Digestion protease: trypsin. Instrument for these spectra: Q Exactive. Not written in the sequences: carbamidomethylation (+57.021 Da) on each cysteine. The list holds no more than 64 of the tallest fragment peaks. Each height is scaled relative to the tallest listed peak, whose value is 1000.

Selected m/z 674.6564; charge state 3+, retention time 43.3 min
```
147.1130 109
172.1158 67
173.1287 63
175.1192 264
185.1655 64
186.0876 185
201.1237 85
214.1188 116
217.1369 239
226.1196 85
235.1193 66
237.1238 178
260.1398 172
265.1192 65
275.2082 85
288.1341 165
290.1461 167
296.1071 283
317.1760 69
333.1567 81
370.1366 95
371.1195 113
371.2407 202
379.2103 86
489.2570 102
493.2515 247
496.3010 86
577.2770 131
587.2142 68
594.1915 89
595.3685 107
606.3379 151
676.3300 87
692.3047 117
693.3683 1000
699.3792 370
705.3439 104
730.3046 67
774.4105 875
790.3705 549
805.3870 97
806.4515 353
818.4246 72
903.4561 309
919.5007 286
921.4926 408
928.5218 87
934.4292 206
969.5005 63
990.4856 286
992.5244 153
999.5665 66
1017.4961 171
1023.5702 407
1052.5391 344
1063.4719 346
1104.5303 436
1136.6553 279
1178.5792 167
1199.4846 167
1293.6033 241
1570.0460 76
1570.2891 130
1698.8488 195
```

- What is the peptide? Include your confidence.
  QSGDVNKDGEADISINGFR
Chance of being right: 0.99

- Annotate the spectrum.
  * 693.3683 = y6
* 1104.5303 = y10-NH3
* 806.4515 = y7
* 175.1192 = y1
* 493.2515 = y4
* 1293.6033 = y12
* 1178.5792 = y11
* 1199.4846 = b12-NH3
* 992.5244 = y9
* 606.3379 = y5
* 371.1195 = b4-NH3
* 370.1366 = b4-H2O
* 379.2103 = y3
Apparently also in the isolation window: MLNSINSAIDDR (2+), giving y2 290.1461, y6 676.3300, y7 790.3705, y8 903.4561, y9 990.4856